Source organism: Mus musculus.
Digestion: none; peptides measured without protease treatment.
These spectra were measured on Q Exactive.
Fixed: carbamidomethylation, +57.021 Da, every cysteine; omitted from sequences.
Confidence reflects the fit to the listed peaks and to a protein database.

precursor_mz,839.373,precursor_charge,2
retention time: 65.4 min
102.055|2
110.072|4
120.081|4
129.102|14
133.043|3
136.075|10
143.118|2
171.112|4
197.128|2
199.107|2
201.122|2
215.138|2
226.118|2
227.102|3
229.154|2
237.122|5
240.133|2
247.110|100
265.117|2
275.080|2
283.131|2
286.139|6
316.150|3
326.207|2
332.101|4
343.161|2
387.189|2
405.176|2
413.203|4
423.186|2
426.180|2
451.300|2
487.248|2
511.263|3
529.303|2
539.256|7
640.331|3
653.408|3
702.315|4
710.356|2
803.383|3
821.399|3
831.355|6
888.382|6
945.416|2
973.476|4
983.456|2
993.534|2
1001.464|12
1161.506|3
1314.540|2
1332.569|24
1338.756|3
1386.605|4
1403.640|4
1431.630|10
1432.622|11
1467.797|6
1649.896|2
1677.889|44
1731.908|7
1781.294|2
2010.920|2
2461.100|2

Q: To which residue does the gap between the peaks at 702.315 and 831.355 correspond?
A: A residue mass of 129.043, that of glutamate (E), matches the observed gap of 129.040.

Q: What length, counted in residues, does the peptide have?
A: The peptide is 16 residues long.

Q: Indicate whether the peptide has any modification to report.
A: Modifications to report: none.

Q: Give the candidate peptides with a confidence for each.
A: SGSHGIYEGICNGVPM - 99%

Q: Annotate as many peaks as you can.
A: 247.110: y2; 1332.569: b13; 1001.464: b10; 1432.622: b14 iso1; 1431.630: b14; 136.075: Imm-Y; 539.256: b6; 888.382: b9; 831.355: b8; 973.476: a10; 702.315: b7; 332.101: internal-CNG; 1403.640: a14; 110.072: Imm-H; 171.112: internal-GI; 133.043: Imm-C(cam); 1161.506: b11; 511.263: a6; 426.180: b5; 983.456: b10-H2O; 143.118: internal-GI-CO; 102.055: Imm-E; 275.080: internal-CN; 1314.540: b13-H2O; 197.128: internal-VP

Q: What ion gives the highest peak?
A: The signal at m/z 247.110 corresponds to y2, namely the last 2 residues (PM), charge 1+.

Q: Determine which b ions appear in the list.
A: b5, b6, b7, b8, b9, b10, b11, b13 and b14.

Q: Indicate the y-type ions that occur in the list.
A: y2.